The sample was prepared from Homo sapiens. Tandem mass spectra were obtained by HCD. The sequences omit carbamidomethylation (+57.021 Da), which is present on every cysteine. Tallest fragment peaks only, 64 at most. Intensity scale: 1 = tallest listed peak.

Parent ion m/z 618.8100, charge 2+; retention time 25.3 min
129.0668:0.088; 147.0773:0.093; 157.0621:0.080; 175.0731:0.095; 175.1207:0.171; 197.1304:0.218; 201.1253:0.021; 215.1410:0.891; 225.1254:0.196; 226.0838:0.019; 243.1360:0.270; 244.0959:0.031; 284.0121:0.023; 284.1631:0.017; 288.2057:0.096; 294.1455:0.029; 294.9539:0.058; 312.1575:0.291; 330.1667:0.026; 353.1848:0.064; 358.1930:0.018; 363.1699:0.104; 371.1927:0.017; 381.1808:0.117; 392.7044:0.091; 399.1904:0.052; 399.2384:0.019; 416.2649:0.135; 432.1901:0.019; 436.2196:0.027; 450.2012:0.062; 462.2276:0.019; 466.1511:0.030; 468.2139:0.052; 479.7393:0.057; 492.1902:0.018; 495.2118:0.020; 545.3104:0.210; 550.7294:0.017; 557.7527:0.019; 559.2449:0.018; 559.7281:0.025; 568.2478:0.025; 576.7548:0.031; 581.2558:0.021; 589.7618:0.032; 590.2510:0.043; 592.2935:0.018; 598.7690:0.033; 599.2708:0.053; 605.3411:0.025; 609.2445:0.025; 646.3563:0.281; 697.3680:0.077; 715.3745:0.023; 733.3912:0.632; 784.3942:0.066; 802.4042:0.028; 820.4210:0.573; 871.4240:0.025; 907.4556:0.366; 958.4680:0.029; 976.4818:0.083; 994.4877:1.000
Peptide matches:
1) ELSSSSTEQIR - almost certain
Error: +4.9 ppm; Matched intensity: 77%; Cleavages seen: 9 of 10; Protein's organism: Homo sapiens; Residues whose order the peaks leave open: E1-L2
Ion assignments: 175.1207 [y1]; 288.2057 [y2]; 416.2649 [y3]; 545.3104 [y4]; 646.3563 [y5]; 733.3912 [y6]; 820.4210 [y7]; 907.4556 [y8]; 994.4877 [y9]; 243.1360 [b2]; 330.1667 [b3]; 399.2384 [y3-NH3]; 715.3745 [y6-H2O]; 358.1930 [y6-H2O²⁺]; 802.4042 [y7-H2O]; 976.4818 [y9-H2O]; 225.1254 [b2-H2O]; 312.1575 [b3-H2O]; 399.1904 [b4-H2O]; 215.1410 [a2]; 147.0773 [SS-CO internal]; 157.0621 [SS-H2O internal]; 175.0731 [SS internal]; 201.1253 [LS internal]; 353.1848 [EQI-H2O internal]; 371.1927 [EQI internal]